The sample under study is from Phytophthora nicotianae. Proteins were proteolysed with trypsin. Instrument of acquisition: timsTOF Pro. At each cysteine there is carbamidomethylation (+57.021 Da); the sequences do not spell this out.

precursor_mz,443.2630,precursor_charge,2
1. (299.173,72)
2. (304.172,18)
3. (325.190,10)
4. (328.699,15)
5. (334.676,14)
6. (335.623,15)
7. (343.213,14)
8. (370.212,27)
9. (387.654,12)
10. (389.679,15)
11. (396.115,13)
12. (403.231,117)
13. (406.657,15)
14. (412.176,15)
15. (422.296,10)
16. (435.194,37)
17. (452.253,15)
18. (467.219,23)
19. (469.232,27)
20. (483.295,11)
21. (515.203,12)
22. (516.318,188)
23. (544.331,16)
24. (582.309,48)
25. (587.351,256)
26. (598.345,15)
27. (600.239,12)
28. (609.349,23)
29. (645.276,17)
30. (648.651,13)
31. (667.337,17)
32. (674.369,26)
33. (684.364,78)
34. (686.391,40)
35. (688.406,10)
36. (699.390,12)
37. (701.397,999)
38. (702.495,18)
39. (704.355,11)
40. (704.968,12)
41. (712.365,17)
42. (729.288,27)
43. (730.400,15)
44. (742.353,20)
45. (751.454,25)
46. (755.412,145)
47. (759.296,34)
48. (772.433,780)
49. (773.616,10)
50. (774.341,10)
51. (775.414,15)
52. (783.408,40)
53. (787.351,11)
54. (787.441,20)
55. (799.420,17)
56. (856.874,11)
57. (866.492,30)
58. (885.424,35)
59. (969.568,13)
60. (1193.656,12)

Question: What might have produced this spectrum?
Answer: IANALVER (prob. 99%)

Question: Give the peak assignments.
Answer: 299.173 is b(3), 370.212 is b(4), 403.231 is y(3), 483.295 is b(5), 516.318 is y(4), 587.351 is y(5), 684.364 is y(6)-NH3, 701.397 is y(6), 755.412 is y(7)-NH3, 772.433 is y(7)

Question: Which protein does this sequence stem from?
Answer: phospholipase D (AM588_10011372, A0A0W8DJ17), residues 897 to 904; number of other genes with the same peptide: 2.

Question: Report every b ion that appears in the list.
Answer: b3, b4 and b5.